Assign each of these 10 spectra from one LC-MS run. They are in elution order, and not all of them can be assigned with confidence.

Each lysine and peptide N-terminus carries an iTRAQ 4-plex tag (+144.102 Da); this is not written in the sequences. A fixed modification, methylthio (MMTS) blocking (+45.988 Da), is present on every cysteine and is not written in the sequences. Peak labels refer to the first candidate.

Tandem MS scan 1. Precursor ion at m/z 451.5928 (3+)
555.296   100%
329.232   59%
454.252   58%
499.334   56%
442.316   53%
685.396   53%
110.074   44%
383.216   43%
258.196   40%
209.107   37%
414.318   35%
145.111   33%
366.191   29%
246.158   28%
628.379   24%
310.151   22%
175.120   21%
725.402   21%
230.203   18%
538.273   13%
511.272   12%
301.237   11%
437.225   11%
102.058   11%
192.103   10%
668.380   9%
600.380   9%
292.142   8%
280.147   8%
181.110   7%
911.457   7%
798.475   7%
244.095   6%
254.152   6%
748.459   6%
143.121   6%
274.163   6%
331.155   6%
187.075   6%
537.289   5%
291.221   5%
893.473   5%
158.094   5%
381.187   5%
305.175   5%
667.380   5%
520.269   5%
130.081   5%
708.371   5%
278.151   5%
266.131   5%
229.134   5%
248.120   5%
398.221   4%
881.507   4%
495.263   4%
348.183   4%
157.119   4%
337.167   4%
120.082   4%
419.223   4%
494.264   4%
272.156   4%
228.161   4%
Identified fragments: y1+ (175.120); y2+ (246.158); y3+ (383.216); y4+ (454.252); y5+ (555.296); y5++ (278.151); y6+ (668.380); y7+ (725.402); y9+ (911.457); b1+ (258.196); b2+ (329.232); b3+ (442.316); b4+ (499.334); b5+ (628.379); b6+ (685.396); b7+ (798.475); y1-NH3+ (158.094); y2-NH3+ (229.134); y3-NH3+ (366.191); y4-NH3+ (437.225); y5-H2O+ (537.289); y5-NH3+ (538.273); y7-NH3+ (708.371); y9-H2O+ (893.473); b6-H2O+ (667.380); b8-H2O+ (881.507); a1+ (230.203); a2+ (301.237); a3+ (414.318); a5+ (600.380); TAH-H2O internal (292.142); TAH internal (310.151); TAHA internal (381.187); imm. H (110.074); cleaved tag (145.111)
Best candidate: LALGEGLTAHAR
Confidence: 0.99
Precursor mass error: -9.5 ppm
Share of listed intensity explained: 82%
Bond coverage: 11 of 11
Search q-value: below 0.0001
From protein: Histidinol dehydrogenase (hisD, A0A2W1KGX4)
Taxon: Acidithiobacillus ferrooxidans
Order not shown by the fragments: none

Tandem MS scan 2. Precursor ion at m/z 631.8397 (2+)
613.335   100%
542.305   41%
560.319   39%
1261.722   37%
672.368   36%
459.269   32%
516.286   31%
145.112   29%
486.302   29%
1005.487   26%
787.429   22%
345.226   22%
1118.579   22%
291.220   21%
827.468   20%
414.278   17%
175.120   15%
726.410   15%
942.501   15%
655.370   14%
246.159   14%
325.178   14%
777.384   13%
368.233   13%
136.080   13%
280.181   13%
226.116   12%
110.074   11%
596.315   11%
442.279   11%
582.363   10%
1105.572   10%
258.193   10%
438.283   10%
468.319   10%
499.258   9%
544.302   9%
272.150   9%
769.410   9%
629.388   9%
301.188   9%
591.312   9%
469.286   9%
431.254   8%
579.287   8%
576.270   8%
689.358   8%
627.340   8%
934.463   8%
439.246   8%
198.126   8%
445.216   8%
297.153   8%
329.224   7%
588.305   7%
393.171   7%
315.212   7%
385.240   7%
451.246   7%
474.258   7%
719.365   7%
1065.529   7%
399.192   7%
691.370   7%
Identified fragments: y1+ (175.120); y4+ (486.302); y6+ (672.368); y8+ (934.463); y9+ (1005.487); b1+ (258.193); b2+ (329.224); b6+ (777.384); y3-NH3+ (368.233); y4-NH3+ (469.286)
Best candidate: IAFDADTPLR
Confidence: 0.99
Precursor mass error: -11.1 ppm
Share of listed intensity explained: 17%
Bond coverage: 5 of 9
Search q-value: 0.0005
From protein: Metal ABC transporter ATP-binding protein (DN052_04640, A0A2W1K6A7)
Taxon: Acidithiobacillus ferrooxidans
Order not shown by the fragments: F3-D4, A5-D6, T7-L9

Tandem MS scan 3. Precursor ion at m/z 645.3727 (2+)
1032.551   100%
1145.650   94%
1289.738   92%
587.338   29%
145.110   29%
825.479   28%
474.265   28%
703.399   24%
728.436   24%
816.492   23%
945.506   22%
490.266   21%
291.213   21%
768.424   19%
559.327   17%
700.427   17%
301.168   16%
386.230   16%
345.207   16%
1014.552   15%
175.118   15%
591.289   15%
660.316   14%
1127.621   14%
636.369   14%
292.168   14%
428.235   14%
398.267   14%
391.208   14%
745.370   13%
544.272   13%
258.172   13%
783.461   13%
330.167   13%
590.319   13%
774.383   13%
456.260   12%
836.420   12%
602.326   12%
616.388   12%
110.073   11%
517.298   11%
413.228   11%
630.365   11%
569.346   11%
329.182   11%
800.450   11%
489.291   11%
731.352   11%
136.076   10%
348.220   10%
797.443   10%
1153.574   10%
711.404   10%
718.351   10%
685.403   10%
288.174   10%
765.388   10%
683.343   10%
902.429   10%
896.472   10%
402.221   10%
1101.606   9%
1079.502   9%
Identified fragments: y1+ (175.118); y5+ (590.319); y6+ (703.399); y7+ (816.492); y8+ (945.506); y9+ (1032.551); b3+ (474.265); b4+ (587.338); b5+ (700.427); y6-H2O+ (685.403); y9-H2O+ (1014.552); b3-H2O+ (456.260); b4-H2O+ (569.346); b6-H2O+ (783.461); prec-H2O++ (636.369); prec+ (1289.738)
Best candidate: LSELLTQVSR
Confidence: 0.99
Precursor mass error: -12.7 ppm
Share of listed intensity explained: 38%
Bond coverage: 6 of 9
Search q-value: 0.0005
From protein: Uncharacterized protein (DN052_15095, A0A2W1KBE9)
Taxon: Acidithiobacillus ferrooxidans
Order not shown by the fragments: T6-S9

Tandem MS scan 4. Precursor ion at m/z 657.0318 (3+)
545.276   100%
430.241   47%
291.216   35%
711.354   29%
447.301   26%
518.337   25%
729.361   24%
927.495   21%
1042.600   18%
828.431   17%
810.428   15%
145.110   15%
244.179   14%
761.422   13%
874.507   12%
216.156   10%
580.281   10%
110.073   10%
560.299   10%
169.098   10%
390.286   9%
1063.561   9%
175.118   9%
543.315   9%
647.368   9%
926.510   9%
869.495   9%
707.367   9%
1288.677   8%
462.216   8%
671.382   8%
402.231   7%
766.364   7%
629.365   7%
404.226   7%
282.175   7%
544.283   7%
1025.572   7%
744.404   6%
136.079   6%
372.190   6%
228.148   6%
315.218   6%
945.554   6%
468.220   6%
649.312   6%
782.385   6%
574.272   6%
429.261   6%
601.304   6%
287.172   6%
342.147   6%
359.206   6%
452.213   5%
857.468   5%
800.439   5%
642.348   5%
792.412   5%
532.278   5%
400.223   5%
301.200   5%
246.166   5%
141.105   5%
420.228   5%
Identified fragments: y1+ (291.216); y2+ (390.286); y3+ (447.301); y4+ (518.337); y5+ (647.368); y6+ (761.422); y7+ (874.507); y8+ (945.554); y9+ (1042.600); b1+ (244.179); b3+ (545.276); b4+ (642.348); b5+ (729.361); b6+ (828.431); b7+ (927.495); y5-H2O+ (629.365); y6-NH3+ (744.404); y7-NH3+ (857.468); y9-NH3+ (1025.572); b5-H2O+ (711.354); b6-H2O+ (810.428); a6+ (800.439); cleaved tag (145.110)
Best candidate: VWDPSVVPALNEAGVK
Confidence: 0.99
Precursor mass error: -9.6 ppm
Share of listed intensity explained: 56%
Bond coverage: 14 of 15
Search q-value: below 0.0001
From protein: DUF1926 domain-containing protein (DN052_10515, A0A2W1K2A4)
Taxon: Acidithiobacillus ferrooxidans
Order not shown by the fragments: W2-D3

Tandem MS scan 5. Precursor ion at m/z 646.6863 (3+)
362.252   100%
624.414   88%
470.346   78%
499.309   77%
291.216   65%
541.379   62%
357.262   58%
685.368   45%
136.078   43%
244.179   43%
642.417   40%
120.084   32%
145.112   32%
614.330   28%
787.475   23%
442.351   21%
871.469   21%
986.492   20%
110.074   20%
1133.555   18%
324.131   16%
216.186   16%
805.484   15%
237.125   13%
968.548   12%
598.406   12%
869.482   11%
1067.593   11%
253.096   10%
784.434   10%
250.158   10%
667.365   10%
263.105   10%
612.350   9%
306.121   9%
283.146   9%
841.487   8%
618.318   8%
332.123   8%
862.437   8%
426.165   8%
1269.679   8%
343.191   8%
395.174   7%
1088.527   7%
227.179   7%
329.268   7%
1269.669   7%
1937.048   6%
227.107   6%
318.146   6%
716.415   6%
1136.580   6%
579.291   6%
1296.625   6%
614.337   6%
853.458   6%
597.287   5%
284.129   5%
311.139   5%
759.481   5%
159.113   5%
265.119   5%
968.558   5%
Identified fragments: y1+ (291.216); y2+ (362.252); y3+ (499.309); y3++ (250.158); y4+ (614.337); y5+ (685.368); y5++ (343.191); y6+ (784.434); y7+ (871.469); y8+ (986.492); y9+ (1133.555); y10+ (1296.625); b1+ (244.179); b2+ (357.262); b3+ (470.346); b4+ (541.379); b6+ (805.484); b8+ (1067.593); y5-H2O+ (667.365); y7-H2O+ (853.458); b5-H2O+ (624.414); b6-H2O+ (787.475); a1+ (216.186); a2+ (329.268); a3+ (442.351); TY-CO internal (237.125); TY internal (265.119); YF internal (311.139); ADH internal (324.131); YFD internal (426.165); imm. H (110.074); imm. F (120.084); imm. Y (136.078)
Best candidate: VLLATYFDSVADHAK
Confidence: 0.99
Precursor mass error: -6.8 ppm
Share of listed intensity explained: 75%
Bond coverage: 14 of 14
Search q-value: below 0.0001
From protein: 5-methyltetrahydropteroyltriglutamate--homocysteine methyltransferase (metE, B5ELU7)
Taxon: Acidithiobacillus ferrooxidans
Order not shown by the fragments: none

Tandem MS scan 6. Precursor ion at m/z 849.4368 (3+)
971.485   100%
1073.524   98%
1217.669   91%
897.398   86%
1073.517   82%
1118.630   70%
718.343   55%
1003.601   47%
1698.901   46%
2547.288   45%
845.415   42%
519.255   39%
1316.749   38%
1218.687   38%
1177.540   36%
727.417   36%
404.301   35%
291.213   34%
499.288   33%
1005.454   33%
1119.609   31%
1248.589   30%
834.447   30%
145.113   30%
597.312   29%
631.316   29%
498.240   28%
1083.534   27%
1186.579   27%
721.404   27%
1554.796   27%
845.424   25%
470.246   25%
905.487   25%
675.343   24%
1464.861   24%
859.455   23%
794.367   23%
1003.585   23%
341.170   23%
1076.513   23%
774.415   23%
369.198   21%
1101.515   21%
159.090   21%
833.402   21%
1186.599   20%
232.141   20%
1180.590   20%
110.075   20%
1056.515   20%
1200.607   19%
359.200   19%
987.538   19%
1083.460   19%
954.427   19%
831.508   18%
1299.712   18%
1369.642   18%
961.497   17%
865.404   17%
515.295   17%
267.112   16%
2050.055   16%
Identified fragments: y6+ (831.508); y8+ (1003.601); y9+ (1118.630); y10+ (1217.669); y11+ (1316.749); b1+ (232.141); b2+ (369.198); b3+ (498.240); b4+ (597.312); b7+ (897.398); b19++ (1186.599); y11-NH3+ (1299.712); a3+ (470.246); imm. W (159.090)
Best candidate: SHEVQGDWFVVDATDKVLGR
Confidence: 0.90
Precursor mass error: -11.1 ppm
Share of listed intensity explained: 26%
Bond coverage: 11 of 19
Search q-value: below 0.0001
From protein: Large ribosomal subunit protein uL13 (rplM, B5EQH8)
Taxon: Acidithiobacillus ferrooxidans
Order not shown by the fragments: Q5-D7, W8-F9, A13-T14, D15-G19

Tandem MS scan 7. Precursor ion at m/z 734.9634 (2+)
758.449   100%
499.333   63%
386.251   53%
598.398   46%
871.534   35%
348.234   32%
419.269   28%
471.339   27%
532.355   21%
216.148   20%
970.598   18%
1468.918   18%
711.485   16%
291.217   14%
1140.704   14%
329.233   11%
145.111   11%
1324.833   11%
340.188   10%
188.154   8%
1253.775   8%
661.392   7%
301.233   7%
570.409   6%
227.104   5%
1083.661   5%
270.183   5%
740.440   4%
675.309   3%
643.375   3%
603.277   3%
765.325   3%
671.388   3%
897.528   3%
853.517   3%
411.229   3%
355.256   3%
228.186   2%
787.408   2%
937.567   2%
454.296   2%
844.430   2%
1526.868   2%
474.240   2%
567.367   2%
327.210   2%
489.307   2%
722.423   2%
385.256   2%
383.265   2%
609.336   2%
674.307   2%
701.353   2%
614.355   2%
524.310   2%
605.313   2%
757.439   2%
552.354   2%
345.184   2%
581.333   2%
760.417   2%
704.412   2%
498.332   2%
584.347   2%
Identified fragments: y1+ (291.217); y2+ (348.234); y3+ (419.269); y4+ (532.355); y5+ (661.392); y6+ (758.449); y7+ (871.534); y8+ (970.598); y10+ (1140.704); y11+ (1253.775); b1+ (216.148); b2+ (329.233); b3+ (386.251); b4+ (499.333); b5+ (598.398); b6+ (711.485); b8+ (937.567); y5-H2O+ (643.375); y6-H2O+ (740.440); y7-H2O+ (853.517); a1+ (188.154); a2+ (301.233); a4+ (471.339); a5+ (570.409); prec+ (1468.918); PE internal (227.104); LPE internal (340.188); IGLV internal (383.265)
Best candidate: AIGLVLPELAGK
Confidence: 0.99
Precursor mass error: -9.9 ppm
Share of listed intensity explained: 85%
Bond coverage: 11 of 11
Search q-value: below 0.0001
Order not shown by the fragments: none

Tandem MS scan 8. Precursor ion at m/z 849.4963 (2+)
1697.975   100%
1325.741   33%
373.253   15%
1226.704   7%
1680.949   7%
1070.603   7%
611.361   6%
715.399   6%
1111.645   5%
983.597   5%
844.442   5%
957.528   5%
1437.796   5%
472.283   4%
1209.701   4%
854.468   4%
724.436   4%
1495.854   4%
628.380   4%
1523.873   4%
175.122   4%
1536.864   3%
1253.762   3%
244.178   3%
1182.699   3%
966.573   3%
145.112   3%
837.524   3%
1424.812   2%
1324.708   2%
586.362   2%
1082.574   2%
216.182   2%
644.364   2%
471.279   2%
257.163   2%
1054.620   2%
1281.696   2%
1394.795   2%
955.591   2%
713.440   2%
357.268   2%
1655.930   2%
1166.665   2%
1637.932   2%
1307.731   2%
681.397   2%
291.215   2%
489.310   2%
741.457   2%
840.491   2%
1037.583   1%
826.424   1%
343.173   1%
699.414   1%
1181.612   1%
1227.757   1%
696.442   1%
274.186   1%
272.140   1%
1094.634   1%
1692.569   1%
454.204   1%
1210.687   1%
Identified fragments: y1+ (175.122); y2+ (274.186); y3+ (373.253); y6+ (644.364); y7+ (715.399); y8+ (844.442); y9+ (957.528); y10+ (1070.603); y11+ (1226.704); b1+ (244.178); b3+ (472.283); b4+ (628.380); b5+ (741.457); b7+ (983.597); b8+ (1054.620); b9+ (1111.645); b11+ (1325.741); b12+ (1424.812); b13+ (1523.873); y2-NH3+ (257.163); y8-H2O+ (826.424); y11-NH3+ (1209.701); y12-NH3+ (1324.708); y13-NH3+ (1437.796); b4-NH3+ (611.361); b5-NH3+ (724.436); b6-NH3+ (837.524); b7-NH3+ (966.573); b8-NH3+ (1037.583); b9-NH3+ (1094.634); b11-H2O+ (1307.731); a1+ (216.182); a7+ (955.591); prec-H2O++ (840.491); prec+ (1697.975)
Best candidate: VIDRLIEAGVDVVR
Confidence: 0.99
Precursor mass error: -10.4 ppm
Share of listed intensity explained: 80%
Bond coverage: 11 of 13
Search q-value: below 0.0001
Order not shown by the fragments: I2-D3, V10-D11

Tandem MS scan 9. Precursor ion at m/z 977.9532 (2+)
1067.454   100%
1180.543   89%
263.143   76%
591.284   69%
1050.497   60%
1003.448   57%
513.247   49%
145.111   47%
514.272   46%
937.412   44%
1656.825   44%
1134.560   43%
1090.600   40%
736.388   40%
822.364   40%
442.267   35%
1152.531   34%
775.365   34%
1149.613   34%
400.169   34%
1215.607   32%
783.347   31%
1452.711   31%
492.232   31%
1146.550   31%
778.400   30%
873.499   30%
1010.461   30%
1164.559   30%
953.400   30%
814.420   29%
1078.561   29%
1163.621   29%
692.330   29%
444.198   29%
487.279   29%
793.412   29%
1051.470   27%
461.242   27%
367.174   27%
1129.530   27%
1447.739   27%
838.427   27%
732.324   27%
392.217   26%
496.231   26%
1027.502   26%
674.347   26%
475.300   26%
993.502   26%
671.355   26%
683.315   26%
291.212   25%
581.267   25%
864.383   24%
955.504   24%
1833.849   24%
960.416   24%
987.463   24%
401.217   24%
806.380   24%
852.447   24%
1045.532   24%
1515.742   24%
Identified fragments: y2+ (263.143); b3+ (492.232); b4+ (591.284); b5+ (692.330); b7+ (806.380); b8+ (937.412); b9+ (1051.470); b10+ (1164.559); b10-H2O+ (1146.550); cleaved tag (145.111)
Best candidate: MSEVTGGMNIPGM[Oxidation]NLPF
Confidence: 0.60
Competing matches: MSEVTGGM[Oxidation]NIPGMNLPF, 0.40
The peaks do not settle the modification site.
From protein: Nucleoid-associated protein Lferr_1592 (Lferr_1592, B5EJE0)
Taxon: Acidithiobacillus ferrooxidans

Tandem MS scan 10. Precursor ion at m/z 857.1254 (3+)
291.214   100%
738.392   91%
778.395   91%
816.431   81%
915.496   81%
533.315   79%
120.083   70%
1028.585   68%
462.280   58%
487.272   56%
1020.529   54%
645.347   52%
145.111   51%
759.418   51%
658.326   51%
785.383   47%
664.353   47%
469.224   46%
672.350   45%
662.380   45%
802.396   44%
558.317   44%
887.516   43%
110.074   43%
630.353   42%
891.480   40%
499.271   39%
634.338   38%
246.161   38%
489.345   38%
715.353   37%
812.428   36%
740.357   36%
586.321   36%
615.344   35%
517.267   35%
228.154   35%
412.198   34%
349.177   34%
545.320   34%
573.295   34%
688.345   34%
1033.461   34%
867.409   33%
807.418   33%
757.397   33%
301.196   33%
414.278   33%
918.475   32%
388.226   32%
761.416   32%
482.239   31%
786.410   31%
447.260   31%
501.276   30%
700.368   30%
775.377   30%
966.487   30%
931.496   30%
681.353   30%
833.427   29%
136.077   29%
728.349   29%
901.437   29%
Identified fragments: y4+ (501.276); y7+ (802.396); y12++ (658.326); b3+ (414.278); b4+ (545.320); b6+ (759.418); b7+ (816.431); b8+ (915.496); b9+ (1028.585); y6-NH3+ (728.349)
Best candidate: VLGMVDGVLLLVDAVEGPM[Oxidation]PQTR
Confidence: 0.90
Precursor mass error: -9.1 ppm
Share of listed intensity explained: 18%
Bond coverage: 9 of 22
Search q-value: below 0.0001
Order not shown by the fragments: V1-G3, V5-D6, V12-E16, G17-M19, P20-R23

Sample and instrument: Sample organism: Acidithiobacillus ferrooxidans ATCC 53993. Digest: trypsin. The measurements were made on TripleTOF 5600.